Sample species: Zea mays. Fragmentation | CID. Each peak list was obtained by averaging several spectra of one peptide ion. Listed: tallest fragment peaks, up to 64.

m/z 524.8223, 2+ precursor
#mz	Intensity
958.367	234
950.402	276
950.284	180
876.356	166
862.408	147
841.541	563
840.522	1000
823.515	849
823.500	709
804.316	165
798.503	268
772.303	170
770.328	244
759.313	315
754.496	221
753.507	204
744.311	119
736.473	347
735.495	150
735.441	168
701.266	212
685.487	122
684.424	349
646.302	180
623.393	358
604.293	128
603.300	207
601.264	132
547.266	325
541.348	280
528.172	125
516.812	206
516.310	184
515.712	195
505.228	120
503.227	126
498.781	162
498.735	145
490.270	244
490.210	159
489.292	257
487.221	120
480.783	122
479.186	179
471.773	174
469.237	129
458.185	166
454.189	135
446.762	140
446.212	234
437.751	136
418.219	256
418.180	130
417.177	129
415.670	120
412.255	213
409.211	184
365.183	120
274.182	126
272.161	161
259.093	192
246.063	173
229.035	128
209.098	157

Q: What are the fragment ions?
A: y2 (272.161), y4 (541.348), y6 (753.507), y7 (840.522), y8++ (489.292), b2 (209.098), b4 (409.211), b8++ (437.751), y5-NH3 (623.393), y6-NH3 (736.473), y7-NH3 (823.515), y7-NH3++ (412.255), y8-NH3++ (480.783), b5-H2O (490.270), parent-NH3++ (516.310), parent-NH3++ M+1 (516.812)

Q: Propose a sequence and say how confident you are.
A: AHSIVLRPR, 99%

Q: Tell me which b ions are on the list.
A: b2, b4 and b8.

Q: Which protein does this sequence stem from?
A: D-amino-acid oxidase (DAO, C0PBF8), residues 217 to 225.